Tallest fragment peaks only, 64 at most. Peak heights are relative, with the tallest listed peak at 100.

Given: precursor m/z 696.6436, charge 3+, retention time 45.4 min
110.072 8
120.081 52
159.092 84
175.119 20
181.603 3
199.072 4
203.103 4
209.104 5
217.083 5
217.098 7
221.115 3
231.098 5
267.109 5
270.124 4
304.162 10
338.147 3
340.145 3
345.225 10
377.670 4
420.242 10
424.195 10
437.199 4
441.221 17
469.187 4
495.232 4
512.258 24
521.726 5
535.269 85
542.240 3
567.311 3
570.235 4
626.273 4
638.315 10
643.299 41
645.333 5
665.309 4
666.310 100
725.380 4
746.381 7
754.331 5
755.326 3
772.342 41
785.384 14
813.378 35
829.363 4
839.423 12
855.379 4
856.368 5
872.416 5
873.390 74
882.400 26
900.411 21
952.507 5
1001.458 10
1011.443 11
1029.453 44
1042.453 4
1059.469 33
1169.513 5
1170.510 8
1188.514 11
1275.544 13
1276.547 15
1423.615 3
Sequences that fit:
1. (tmtpro)-DDMFSEWTEMAHER, confident, 99%
Precursor mass error: +1.9 ppm | Explained intensity: 91% | Bonds covered: 13 of 13 | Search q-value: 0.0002 | Protein match: Protein wntless homolog (Wls, Q6DID7) | Species: Mus musculus | Order not fixed by the main ion series: none
Annotation: H immonium (110.07), F immonium (120.08), W immonium (159.09), y1+ (175.12), int(SE-H2O) (199.07), int(TE-CO) (203.10), int(AH) (209.10), int(SE) (217.08), y3++ (221.12), int(TE) (231.10), int(HE) (267.11), y2+ (304.16), int(AHE) (338.15), int(MAH) (340.15), y6-H2O++ (377.67), b1+ (420.24), y3-NH3+ (424.20), y7++ (437.20), y3+ (441.22), int(EMAH) (469.19), y4-NH3+ (495.23), y4+ (512.26), y8-NH3++ (521.73), b2+ (535.27), y5-NH3+ (626.27), a3+ (638.32), y5+ (643.30), b3+ (666.31), y6-H2O+ (754.33), y6+ (772.34), a4+ (785.38), b4+ (813.38), y7-H2O+ (855.38), y7-NH3+ (856.37), a5+ (872.42), y7+ (873.39), b5-H2O+ (882.40), b5+ (900.41), a6+ (1001.46), b6-H2O+ (1011.44), b6+ (1029.45), y8-NH3+ (1042.45), y8+ (1059.47), y9-H2O+ (1170.51), y9+ (1188.51), y10+ (1275.54), y10+ isotope (1276.55)

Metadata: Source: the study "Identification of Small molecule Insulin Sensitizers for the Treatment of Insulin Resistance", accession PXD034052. Derived from Mus musculus. For digestion, trypsin was used. Instrument = Orbitrap Eclipse; fragmentation = HCD.